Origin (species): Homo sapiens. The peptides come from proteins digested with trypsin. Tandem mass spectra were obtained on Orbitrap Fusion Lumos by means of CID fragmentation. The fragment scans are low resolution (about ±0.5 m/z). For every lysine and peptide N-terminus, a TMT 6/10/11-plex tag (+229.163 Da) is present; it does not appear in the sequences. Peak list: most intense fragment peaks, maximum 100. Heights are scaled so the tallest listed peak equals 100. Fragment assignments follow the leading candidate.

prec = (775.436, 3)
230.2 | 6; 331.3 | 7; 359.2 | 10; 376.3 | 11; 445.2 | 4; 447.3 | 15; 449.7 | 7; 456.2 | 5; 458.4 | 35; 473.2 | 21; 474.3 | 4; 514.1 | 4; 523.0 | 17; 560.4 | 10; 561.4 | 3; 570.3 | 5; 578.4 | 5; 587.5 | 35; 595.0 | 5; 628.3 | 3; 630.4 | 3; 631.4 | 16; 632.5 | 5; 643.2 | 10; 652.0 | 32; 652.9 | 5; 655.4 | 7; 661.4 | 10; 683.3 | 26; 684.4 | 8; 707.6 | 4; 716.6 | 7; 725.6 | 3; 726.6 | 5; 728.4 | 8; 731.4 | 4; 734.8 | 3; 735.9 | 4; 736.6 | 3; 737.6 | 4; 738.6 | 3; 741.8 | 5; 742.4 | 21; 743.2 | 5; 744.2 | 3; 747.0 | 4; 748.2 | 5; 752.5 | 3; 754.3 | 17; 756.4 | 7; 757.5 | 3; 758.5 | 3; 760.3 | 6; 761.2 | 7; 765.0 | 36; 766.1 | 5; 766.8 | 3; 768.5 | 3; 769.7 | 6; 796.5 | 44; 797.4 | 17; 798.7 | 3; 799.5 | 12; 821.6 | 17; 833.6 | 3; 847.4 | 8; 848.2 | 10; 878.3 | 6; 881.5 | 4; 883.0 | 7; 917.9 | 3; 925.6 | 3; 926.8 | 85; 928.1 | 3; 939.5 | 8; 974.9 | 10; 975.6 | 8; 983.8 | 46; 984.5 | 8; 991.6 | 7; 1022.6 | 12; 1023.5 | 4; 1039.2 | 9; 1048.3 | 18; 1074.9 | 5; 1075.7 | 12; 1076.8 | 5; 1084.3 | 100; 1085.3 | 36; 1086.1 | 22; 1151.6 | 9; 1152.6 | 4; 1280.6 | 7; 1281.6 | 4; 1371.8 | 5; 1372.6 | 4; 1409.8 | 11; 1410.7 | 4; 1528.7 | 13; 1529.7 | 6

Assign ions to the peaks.
376.3 is y(1) +K; 447.3 is y(2) +A; 560.4 is y(3) +I; 631.4 is y(4) +A; 458.4 is y(6)++ +QR; 523.0 is y(7)++ +E; 587.5 is y(8)++ +E; 652.0 is y(9)++ +E; 716.6 is y(10)++ +E; 1528.7 is y(11) +P; 765.0 is y(11)++; 821.6 is y(12)++ +L; 926.8 is y(14)++ +PL; 983.8 is y(15)++ +N; 359.2 is b(1) +E; 473.2 is b(2) +N; 570.3 is b(3) +P; 683.3 is b(4) +L; 796.5 is b(5) +L; 1022.6 is b(7) +PE; 1151.6 is b(8) +E; 1280.6 is b(9) +E; 1409.8 is b(10) +E; 847.4 is b(12)++ +QR; 883.0 is b(13)++ +A; 939.5 is b(14)++ +I; 456.2 is b(2)-NH3; 331.3 is a(1); 445.2 is a(2); 768.5 is a(5); 974.9 is b(15)++ or y(15)-H2O++; 474.3 is b(2) M+1; 561.4 is y(3) M+1; 632.5 is y(4) M+1; 684.4 is b(4) M+1; 797.4 is b(5) M+1; 1023.5 is b(7) M+1; 1152.6 is b(8) M+1; 1281.6 is b(9) M+1; 1410.7 is b(10) M+1; 1529.7 is y(11) M+1

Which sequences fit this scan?
ENPLLPEEEEQRAIAK, high, 99%

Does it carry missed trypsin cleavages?
Missed after R12; count 1.

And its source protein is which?
Eukaryotic translation initiation factor 4 gamma 2 (EIF4G2, P78344), residues 189 to 204.